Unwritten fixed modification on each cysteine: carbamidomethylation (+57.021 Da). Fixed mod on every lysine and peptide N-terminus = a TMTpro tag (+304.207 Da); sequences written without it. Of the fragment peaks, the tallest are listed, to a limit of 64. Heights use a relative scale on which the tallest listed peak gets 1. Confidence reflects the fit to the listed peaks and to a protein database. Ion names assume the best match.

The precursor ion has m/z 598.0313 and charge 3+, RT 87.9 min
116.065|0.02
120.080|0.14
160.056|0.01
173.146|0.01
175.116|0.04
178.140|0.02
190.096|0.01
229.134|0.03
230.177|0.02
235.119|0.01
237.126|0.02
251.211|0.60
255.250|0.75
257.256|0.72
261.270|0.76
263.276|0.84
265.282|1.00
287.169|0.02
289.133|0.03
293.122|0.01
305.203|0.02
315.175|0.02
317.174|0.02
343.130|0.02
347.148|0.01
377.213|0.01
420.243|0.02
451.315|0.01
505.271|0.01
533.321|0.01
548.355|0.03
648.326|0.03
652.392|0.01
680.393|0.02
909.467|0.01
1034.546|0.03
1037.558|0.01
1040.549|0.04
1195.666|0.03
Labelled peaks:
m/z 120.08: imm F
m/z 420.24: b1
m/z 451.32: y1
m/z 533.32: b2
m/z 652.39: a3
m/z 680.39: b3
m/z 909.47: b5
Matches:
1. DLFNDKK (confidence 90%)
Monoisotopic mass: 1791.0712 Da
Matched intensity: 4%
Bonds covered: 5 of 6
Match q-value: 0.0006

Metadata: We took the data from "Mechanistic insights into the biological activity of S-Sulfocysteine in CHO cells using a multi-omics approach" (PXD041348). Sample source (organism): Cricetulus griseus. Sample conditions: run type: fraction series; strain: CHO-K1 GS; material: cells; extract: tryptic peptides, high pH reversed-phase fraction; fraction: fraction 3. Cleavage enzyme: trypsin. Instrument for these spectra: timsTOF Pro.